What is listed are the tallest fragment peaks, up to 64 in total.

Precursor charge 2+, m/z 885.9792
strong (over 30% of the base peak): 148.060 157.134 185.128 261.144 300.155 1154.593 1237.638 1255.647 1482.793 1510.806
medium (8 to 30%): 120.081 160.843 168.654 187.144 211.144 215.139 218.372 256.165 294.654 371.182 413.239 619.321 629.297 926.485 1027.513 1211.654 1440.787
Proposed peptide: LADLLERDLDTIAAIE (99%)
PTMs: none; Precursor mass error: +1.6 ppm; Intensity explained: 72%; Cleavages seen: 8 of 15; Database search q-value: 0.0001
Fragment assignments: 148.060 y1 | 261.144 y2 | 185.128 b2 | 300.155 b3 | 413.239 b4 | 926.485 b8 | 1154.593 b10 | 1255.647 b11 | 1510.806 b14 | 1237.638 b11-H2O | 619.321 b11-H2O^2+ | 157.134 a2 | 187.144 internal TI-CO | 215.139 internal TI | 256.165 internal IAA

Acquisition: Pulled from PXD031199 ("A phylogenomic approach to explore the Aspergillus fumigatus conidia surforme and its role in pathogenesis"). Conditions of this sample: material: conidial surface peptides (trypsin shaving); medium: potato dextrose agar. The protease here was trypsin. Data were collected on Q Exactive HF.